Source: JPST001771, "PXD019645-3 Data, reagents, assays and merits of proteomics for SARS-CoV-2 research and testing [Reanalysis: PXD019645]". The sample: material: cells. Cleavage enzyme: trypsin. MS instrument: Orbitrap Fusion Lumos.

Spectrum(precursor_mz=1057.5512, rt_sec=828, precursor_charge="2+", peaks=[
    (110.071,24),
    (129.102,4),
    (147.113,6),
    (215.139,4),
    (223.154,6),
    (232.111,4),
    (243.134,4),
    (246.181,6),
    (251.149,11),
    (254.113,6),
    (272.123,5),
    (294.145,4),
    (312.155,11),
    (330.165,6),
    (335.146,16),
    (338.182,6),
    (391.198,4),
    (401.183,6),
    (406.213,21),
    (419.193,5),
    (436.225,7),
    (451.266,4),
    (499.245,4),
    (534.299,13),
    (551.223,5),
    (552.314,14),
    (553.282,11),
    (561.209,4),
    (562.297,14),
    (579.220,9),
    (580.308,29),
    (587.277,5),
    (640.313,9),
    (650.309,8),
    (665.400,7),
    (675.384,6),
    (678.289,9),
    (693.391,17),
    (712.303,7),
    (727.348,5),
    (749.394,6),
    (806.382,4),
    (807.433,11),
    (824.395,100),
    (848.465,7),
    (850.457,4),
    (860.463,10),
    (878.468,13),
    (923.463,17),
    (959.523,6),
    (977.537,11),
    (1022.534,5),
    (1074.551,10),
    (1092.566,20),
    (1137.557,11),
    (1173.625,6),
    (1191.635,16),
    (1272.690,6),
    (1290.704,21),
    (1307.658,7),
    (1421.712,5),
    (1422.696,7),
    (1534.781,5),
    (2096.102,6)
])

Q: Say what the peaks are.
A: 147.113 = y1 +K, 246.181 = y2 +V, 406.213 = y3 +C[+57.0215], 553.282 = y4 +F, 640.313 = y5 +S, 727.348 = y6 +S, 824.395 = y7 +P, 923.463 = y8 +V, 1022.534 = y9 +V, 1137.557 = y10 +D, 1307.658 = y12 +AV, 1421.712 = y13 +N, 1534.781 = y14 +L, 243.134 = b2 +EI, 330.165 = b3 +S, 580.308 = b5 +LH, 693.391 = b6 +L, 807.433 = b7 +N, 878.468 = b8 +A, 977.537 = b9 +V, 1092.566 = b10 +D, 1191.635 = b11 +V, 1290.704 = b12 +V, 129.102 = y1-18, 806.382 = y7-18, 312.155 = b3-18, 562.297 = b5-18, 675.384 = b6-18, 860.463 = b8-18, 959.523 = b9-18, 1074.551 = b10-18, 1173.625 = b11-18, 1272.690 = b12-18, 215.139 = a2, 552.314 = a5, 665.400 = a6, 223.154 = int LH-28, 251.149 = int LH, 254.113 = int PSS-18, 272.123 = int PSS, 338.182 = int SLH, 419.193 = int PSSF, 451.266 = int ISLH, 579.220 = int PSSFC[+57.0215], 678.289 = int PSSFC[+57.0215]V, 110.071 = immonium H

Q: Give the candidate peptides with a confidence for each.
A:
  EISLHLNAVDVVPSSFC[+57.0215]VK, high

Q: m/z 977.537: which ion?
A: The signal at m/z 977.537 is annotated b9: the first 9 residues (EISLHLNAV), charge 1+.